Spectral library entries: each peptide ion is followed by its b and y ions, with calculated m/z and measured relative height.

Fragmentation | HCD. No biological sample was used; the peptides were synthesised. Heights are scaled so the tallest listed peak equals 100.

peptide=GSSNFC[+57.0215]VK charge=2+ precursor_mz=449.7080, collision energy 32
145.061=38.5 b2
147.113=56.3 y1
246.181=41.5 y2
277.144=1.7 y4(2+)
406.212=65.0 y3
553.280=100.0 y4
667.323=56.7 y5
754.355=61.5 y6

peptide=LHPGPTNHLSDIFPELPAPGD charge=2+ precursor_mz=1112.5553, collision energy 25
251.150=20.2 b2
288.119=92.3 y3
359.156=3.7 y4
456.209=100.0 y5
569.293=20.3 y6
585.289=2.4 b11(2+)
641.831=2.7 b12(2+)
715.365=12.7 b13(2+)
717.368=4.0 b7
763.891=3.9 b14(2+)
795.388=58.6 y8
828.412=39.2 b15(2+)
854.427=3.5 b8
884.954=75.3 b16(2+)
933.481=22.6 b17(2+)
942.457=15.7 y9
967.511=6.0 b9
968.999=98.6 b18(2+)
987.484=38.4 y19(2+)
1017.526=4.6 b19(2+)
1046.036=3.1 b20(2+)
1054.543=2.8 b10
1055.541=2.6 y10
1169.570=10.5 b11
1282.654=24.2 b12
1429.722=85.6 b13
1526.775=3.7 b14
1655.818=18.7 b15
1768.902=97.7 b16
1936.992=20.9 b18
1973.960=7.4 y19

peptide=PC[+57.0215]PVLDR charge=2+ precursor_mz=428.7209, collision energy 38
175.119=46.1 y1
258.091=23.9 b2
290.146=4.5 y2
300.179=6.9 y5(2+)
380.195=1.9 y6(2+)
403.230=14.4 y3
454.212=0.4 b4
502.298=12.8 y4
599.351=100.0 y5
759.382=15.0 y6

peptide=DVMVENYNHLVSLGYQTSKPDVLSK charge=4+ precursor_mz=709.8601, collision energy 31
147.113=20.6 y1
215.103=100.0 b2
234.145=32.4 y2
346.143=35.8 b3
347.229=11.1 y3
437.256=3.3 y8(2+)
445.212=7.1 b4
446.297=16.0 y4
487.779=6.4 y9(2+)
551.809=10.7 y10(2+)
633.340=8.7 y11(2+)
658.377=37.2 y6
717.048=6.0 y19(3+)
718.393=5.8 y13(2+)
755.062=18.5 y20(3+)
761.909=18.3 y14(2+)
798.076=42.2 y21(3+)
811.443=12.0 y15(2+)
831.099=34.2 y22(3+)
867.985=8.4 y16(2+)
873.504=17.2 y8
874.779=34.5 y23(3+)
936.515=10.5 y17(2+)
974.552=22.9 y9
993.536=8.3 y18(2+)
1102.610=7.0 y10
1196.611=4.7 y21(2+)
1322.695=4.2 y12

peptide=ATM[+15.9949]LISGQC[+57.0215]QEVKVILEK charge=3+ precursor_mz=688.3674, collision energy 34
147.113=53.3 y1
173.092=21.9 b2
276.155=32.8 y2
320.127=56.7 b3
389.239=39.9 y3
433.212=30.2 b4
502.324=26.7 y4
546.296=4.4 b5
601.392=17.8 y5
623.347=18.7 y10(2+)
687.376=7.4 y11(2+)
715.887=32.7 y12(2+)
729.487=20.4 y6
759.403=100.0 y13(2+)
815.945=37.5 y14(2+)
828.555=12.7 y7
872.487=21.2 y15(2+)
894.473=4.5 b16(2+)
957.598=17.2 y8
1085.656=14.6 y9
1245.687=19.9 y10
1517.799=8.8 y13

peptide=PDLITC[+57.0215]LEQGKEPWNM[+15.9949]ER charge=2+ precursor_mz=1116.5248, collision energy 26
175.119=17.0 y1
213.087=8.4 b2
326.171=45.9 b3
439.255=14.8 b4
451.197=7.4 y3
540.303=9.3 b5
565.240=12.1 y4
700.333=8.7 b6
813.417=15.3 b7
846.877=7.7 y13(2+)
848.372=100.0 y6
897.401=12.3 y14(2+)
942.460=18.7 b8
977.415=34.0 y7
1010.485=7.9 y16(2+)
1070.519=20.0 b9
1105.510=6.0 y8
1162.531=29.4 y9
1255.635=16.6 b11
1290.590=18.2 y10
1384.678=49.0 b12
1419.632=12.3 y11
1532.716=7.1 y12
1793.795=6.3 y14

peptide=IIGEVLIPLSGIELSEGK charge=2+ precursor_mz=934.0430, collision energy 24
147.113=0.6 y1
204.134=1.4 y2
227.175=5.7 b2
284.197=1.6 b3
413.239=9.0 b4
420.209=2.1 y4
512.308=28.5 b5
533.293=1.9 y5
565.309=1.5 y11(2+)
625.392=44.9 b6
662.336=1.8 y6
738.476=22.2 b7
832.441=3.3 y8
835.529=0.8 b8
919.473=3.6 y9
1032.557=1.2 y10
1129.610=100.0 y11
1242.694=15.0 y12
1355.778=13.1 y13
1454.846=4.7 y14
1640.911=2.6 y16

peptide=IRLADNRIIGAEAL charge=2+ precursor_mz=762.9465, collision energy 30
132.102=5.8 y1
203.139=6.5 y2
270.192=8.2 b2
383.277=2.0 b3
420.246=4.8 b7(2+)
476.788=3.2 b8(2+)
533.330=5.9 b9(2+)
561.841=3.9 b10(2+)
569.341=100.0 b5
661.881=34.5 b12(2+)
683.383=5.4 b6
697.399=12.5 b13(2+)
706.404=62.6 y13(2+)
956.552=88.3 y9
1071.579=3.6 y10
1142.616=5.1 y11
1255.700=14.0 y12

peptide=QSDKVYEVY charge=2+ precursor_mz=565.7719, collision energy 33
182.081=100.0 y1
216.098=3.0 b2
281.150=24.2 y2
331.125=4.6 b3
425.701=2.8 b7(2+)
459.220=5.5 b4
558.288=10.5 b5
721.352=6.0 b6
850.394=32.7 b7
915.446=3.2 y7
949.463=5.9 b8

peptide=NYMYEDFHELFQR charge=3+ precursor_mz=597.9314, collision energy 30
175.119=12.3 y1
278.114=23.5 b2
303.178=7.7 y2
409.154=12.4 b3
415.219=17.3 y6(2+)
450.246=15.3 y3
488.754=19.0 y7(2+)
546.267=22.5 y8(2+)
563.330=23.5 y4
610.788=30.2 y9(2+)
692.320=100.0 y10(2+)
757.840=93.3 y11(2+)
829.432=27.3 y6
839.372=5.9 y12(2+)
976.500=10.1 y7
1091.527=14.8 y8
1220.569=11.9 y9

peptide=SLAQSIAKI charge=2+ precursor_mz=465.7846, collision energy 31
132.102=8.1 y1
201.123=94.3 b2
222.663=0.5 y4(2+)
260.197=39.3 y2
272.160=19.9 b3
330.208=2.1 y6(2+)
331.234=37.6 y3
365.727=1.3 y7(2+)
400.219=13.8 b4
422.269=0.8 y8(2+)
444.318=11.2 y4
487.251=2.7 b5
531.350=44.7 y5
600.335=2.4 b6
659.409=19.3 y6
671.372=1.0 b7
730.446=100.0 y7
843.530=1.9 y8

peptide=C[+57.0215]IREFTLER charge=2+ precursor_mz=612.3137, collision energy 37
175.119=100.0 y1
274.122=11.7 b2
304.162=8.1 y2
353.671=1.8 b5(2+)
404.195=4.2 b6(2+)
417.246=8.1 y3
430.223=12.3 b3
475.756=5.4 y7(2+)
518.293=16.6 y4
532.298=3.4 y8(2+)
559.266=9.8 b4
665.362=29.3 y5
706.334=10.7 b5
794.404=39.3 y6
807.382=31.1 b6
920.466=22.3 b7
1049.508=26.8 b8

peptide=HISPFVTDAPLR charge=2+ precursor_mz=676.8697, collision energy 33
175.119=7.5 y1
251.150=89.9 b2
288.203=0.3 y2
338.182=18.4 b3
341.190=0.1 b6(2+)
385.256=6.9 y3
435.235=0.3 b4
456.293=66.3 y4
508.282=3.6 y9(2+)
533.272=0.1 b10(2+)
551.798=1.1 y10(2+)
571.320=3.4 y5
582.303=1.1 b5
672.367=8.9 y6
681.372=1.3 b6
771.436=6.1 y7
782.420=0.1 b7
897.446=2.3 b8
918.504=5.5 y8
968.484=0.8 b9
1015.557=44.5 y9
1102.589=100.0 y10
1178.620=0.2 b11
1215.673=14.0 y11